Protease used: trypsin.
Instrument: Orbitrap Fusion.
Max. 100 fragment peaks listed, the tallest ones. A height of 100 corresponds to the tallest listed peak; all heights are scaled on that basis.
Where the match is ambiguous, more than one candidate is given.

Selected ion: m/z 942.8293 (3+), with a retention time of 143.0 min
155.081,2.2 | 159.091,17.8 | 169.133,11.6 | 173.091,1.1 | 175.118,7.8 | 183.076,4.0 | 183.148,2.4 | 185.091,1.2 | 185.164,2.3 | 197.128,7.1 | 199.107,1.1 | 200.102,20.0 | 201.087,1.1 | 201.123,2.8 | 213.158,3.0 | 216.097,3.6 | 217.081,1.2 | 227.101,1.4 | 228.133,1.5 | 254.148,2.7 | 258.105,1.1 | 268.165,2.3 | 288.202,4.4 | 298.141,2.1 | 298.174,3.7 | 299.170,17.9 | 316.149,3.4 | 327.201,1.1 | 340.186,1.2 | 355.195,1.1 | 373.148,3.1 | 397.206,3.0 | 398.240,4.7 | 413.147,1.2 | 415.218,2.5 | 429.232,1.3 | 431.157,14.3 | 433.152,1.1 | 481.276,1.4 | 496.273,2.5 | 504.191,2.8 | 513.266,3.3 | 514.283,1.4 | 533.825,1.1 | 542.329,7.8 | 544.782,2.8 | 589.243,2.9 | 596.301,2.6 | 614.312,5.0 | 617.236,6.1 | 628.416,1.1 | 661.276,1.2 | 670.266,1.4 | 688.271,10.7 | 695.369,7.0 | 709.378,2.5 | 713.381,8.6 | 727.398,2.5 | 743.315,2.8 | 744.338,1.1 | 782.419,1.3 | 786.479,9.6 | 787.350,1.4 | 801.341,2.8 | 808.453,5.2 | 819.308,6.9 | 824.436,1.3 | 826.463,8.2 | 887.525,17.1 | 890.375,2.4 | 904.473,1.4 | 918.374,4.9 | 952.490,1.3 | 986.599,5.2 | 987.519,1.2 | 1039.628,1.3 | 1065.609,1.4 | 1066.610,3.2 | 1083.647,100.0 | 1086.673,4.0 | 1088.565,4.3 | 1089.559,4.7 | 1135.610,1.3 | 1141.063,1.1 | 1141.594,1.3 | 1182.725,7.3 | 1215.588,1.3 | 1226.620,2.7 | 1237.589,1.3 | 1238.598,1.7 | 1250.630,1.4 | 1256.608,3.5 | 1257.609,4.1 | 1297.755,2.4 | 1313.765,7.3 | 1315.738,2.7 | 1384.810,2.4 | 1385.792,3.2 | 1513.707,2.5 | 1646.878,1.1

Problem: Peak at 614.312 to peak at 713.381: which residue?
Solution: gap=99.069; residue=valine (V); residue mass=99.068

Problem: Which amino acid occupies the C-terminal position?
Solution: The residue is arginine (R).

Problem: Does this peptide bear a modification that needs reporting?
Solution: Nope.

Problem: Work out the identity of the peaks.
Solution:
* 1083.647 = y10
* 200.102 = b2
* 299.170 = b3
* 159.091 = Imm-W
* 887.525 = y8
* 431.157 = int. PSMD
* 169.133 = int. VP-CO
* 688.271 = int. PSMDWA
* 786.479 = y7
* 713.381 = b7
* 826.463 = b8
* 542.329 = y10(2+)
* 175.118 = y1
* 1182.725 = y11
* 1313.765 = y12
* 197.128 = int. VP
* 695.369 = b7-H2O
* 617.236 = int. PSMDW
* 986.599 = y9
* 808.453 = b8-H2O
* 614.312 = b6
* 398.240 = b4
* 288.202 = y2
* 1257.609 = b12 iso1
* 183.076 = b2-NH3
* 298.174 = int. IPS
* 1256.608 = b12
* 316.149 = int. VDT
* 513.266 = b5
* 1066.610 = y10-NH3
* 373.148 = int. DWA
* 213.158 = int. VI
* 201.123 = int. TV
* 504.191 = int. MDWA
* 596.301 = b6-H2O
* 415.218 = int. VVDT
* 1384.810 = y13
* 185.164 = int. VI-CO
* 298.141 = int. VDT-H2O
* 1238.598 = b12-H2O
* 228.133 = int. QV
* 1141.594 = b11
* 952.490 = y17(2+)
* 429.232 = int. DTVI
* 217.081 = int. DT
* 185.091 = int. PS
* 355.195 = int. PVTG
* 628.416 = y5
* 327.201 = int. QVV
* 433.152 = int. MDW

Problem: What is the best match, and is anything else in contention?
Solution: AQVVDTVIPSMDWAMVPVTGTINLIR (confidence 0.90)

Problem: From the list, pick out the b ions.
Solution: b2, b3, b4, b5, b6, b7, b8, b11 and b12.